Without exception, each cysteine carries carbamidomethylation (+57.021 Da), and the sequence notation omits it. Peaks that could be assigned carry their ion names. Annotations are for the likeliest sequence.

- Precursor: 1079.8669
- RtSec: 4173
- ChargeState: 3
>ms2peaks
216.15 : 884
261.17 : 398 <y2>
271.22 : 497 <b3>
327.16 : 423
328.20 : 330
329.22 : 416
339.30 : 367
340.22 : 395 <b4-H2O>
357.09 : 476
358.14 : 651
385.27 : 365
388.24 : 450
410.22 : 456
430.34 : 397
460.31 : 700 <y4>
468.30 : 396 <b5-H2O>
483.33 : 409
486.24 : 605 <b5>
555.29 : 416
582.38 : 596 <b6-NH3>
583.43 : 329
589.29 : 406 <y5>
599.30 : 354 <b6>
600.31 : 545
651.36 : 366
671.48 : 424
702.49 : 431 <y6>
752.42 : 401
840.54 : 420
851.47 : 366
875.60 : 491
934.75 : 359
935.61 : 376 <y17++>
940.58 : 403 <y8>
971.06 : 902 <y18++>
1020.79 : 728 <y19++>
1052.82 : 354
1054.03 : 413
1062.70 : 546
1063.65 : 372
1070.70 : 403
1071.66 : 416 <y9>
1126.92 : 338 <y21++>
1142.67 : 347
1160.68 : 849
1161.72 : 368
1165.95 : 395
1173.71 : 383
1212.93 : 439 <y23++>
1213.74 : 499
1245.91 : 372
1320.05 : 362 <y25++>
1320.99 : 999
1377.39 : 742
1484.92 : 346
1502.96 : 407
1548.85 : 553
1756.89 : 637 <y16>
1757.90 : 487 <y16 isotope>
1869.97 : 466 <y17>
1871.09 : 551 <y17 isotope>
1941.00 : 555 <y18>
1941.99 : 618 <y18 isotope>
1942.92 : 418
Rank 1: AAQSQLSQGDLVVAIDGVN(-nh3)TDTMTHLEAQNK
Certainty: low, 50%
Other candidates: other (low, 50%)
Observed mass: 3236.579 Da

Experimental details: Species sampled: Homo sapiens. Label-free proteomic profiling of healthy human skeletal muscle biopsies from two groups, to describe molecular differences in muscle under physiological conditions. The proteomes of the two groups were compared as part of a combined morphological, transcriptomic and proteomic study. The sample: material: skeletal muscle biopsy; clinical group: healthy (no neuromuscular disorder); extract: whole tissue protein lysate, tryptic digest. Digested with trypsin. Fragmentation: HCD; instrument: Orbitrap Fusion Lumos. Low-resolution MS/MS; allow 0.5 m/z on fragment masses.